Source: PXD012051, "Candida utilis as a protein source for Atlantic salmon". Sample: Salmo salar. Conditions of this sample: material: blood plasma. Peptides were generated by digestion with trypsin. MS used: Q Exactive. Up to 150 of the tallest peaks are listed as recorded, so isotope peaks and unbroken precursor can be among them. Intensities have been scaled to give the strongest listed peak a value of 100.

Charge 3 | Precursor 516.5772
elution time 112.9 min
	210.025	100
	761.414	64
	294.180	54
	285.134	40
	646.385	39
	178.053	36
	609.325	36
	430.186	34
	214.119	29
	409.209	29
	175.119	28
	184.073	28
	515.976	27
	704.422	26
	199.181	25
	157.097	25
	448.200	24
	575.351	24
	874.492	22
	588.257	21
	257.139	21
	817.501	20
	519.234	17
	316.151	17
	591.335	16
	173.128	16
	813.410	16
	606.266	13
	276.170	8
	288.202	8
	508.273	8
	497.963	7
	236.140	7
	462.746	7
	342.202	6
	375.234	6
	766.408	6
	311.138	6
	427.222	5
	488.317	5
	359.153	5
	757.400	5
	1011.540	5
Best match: HFYASEGFTVDFK [99%]
Mods: none
Elemental formula: C74H98N16O21
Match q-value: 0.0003
Protein match: Alpha-1-antitrypsin homolog (LOC106608112, A0A1S3SAE4)
Protein's organism: Salmo salar
Order not fixed by the main ion series: H1-F2, G7-F8, F12-K13
Assignments:
a2	257.139
y2-H2O	276.170
b2	285.134
y2	294.180
int TVD	316.151
b6-H2O++	359.153
y3	409.209
b3-H2O	430.186
b3	448.200
y4	508.273
b4	519.234
b5-H2O	588.257
b5	606.266
y5	609.325
y7	813.410